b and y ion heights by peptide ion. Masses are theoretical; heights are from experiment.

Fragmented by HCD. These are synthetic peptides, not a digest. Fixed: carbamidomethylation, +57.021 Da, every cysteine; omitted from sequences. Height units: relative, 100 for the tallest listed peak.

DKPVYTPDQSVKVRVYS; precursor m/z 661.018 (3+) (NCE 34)
106.05	6	y1
244.13	18	b2
269.11	3	y2
341.18	3	b3
376.23	2	y6^2
440.25	2	b4
469.28	4	y8^2
524.28	19	y4
533.31	14	y9^2
590.82	7	y10^2
603.31	2	b5
623.35	24	y5
639.35	100	y11^2
689.87	36	y12^2
751.45	26	y6
771.40	39	y13^2
820.94	11	y14^2
850.51	10	y7
869.46	21	y15^2
916.44	3	b8
937.55	18	y8
1065.61	16	y9
1180.63	7	y10
1277.68	61	y11
1378.73	12	y12
1541.80	10	y13

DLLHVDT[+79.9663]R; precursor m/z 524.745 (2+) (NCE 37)
175.12	53	y1
229.12	100	b2
240.13	4	b4^2
342.20	5	b3
354.15	7	y5^2
467.23	9	y7^2
479.26	25	b4
570.23	11	y4
578.33	9	b5
693.36	15	b6
707.29	13	y5
820.37	8	y6

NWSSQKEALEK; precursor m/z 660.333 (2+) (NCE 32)
147.11	20	y1
276.16	14	y2
301.13	28	b2
460.28	11	y4
510.27	16	y9^2
589.32	16	y5
603.31	22	y10^2
717.41	17	y6
845.47	12	y7
931.43	16	b8
932.50	19	y8
1019.54	100	y9

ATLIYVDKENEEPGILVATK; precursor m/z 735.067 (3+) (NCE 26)
147.11	2	y1
173.09	7	b2
248.16	4	y2
286.18	14	b3
319.20	9	y3
399.26	19	b4
399.76	40	y8^2
418.27	6	y4
531.35	8	y5
562.32	4	b5
638.82	3	b11^2
644.43	2	y6
661.39	2	b6
701.46	8	y7
703.35	2	b12^2
714.39	7	y13^2
771.90	14	y14^2
798.51	67	y8
821.44	25	y15^2
902.97	100	y16^2
927.55	8	y9
959.51	39	y17^2
1016.05	13	y18^2
1033.56	3	b9
1056.59	4	y10
1147.60	2	b10
1170.64	4	y11
1276.64	5	b11
1299.68	4	y12
1405.68	5	b12

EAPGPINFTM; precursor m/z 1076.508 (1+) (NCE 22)
512.22	1	y4
565.30	4	b6
679.34	3	b7
722.35	5	y6
826.41	8	b8
876.43	100	y8
927.46	5	b9

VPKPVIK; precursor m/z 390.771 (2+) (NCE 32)
147.11	20	y1
197.13	23	b2
260.20	23	y2
325.22	7	b3
341.24	85	y6^2
359.27	3	y3
422.28	6	b4
456.32	100	y4
521.34	5	b5
584.41	22	y5
634.43	6	b6
681.47	50	y6

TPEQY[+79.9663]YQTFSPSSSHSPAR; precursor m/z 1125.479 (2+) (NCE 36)
175.12	12	y1
199.11	15	b2
328.15	15	b3
343.21	33	y3
430.24	27	y4
456.21	23	b4
567.30	12	y5
654.33	13	y6
699.24	30	b5
741.36	14	y7
828.40	4	y8
862.30	10	b6
925.45	100	y9
1012.48	79	y10
1074.95	3	y18^2
1159.55	51	y11
1260.60	53	y12
1388.66	26	y13
1551.72	26	y14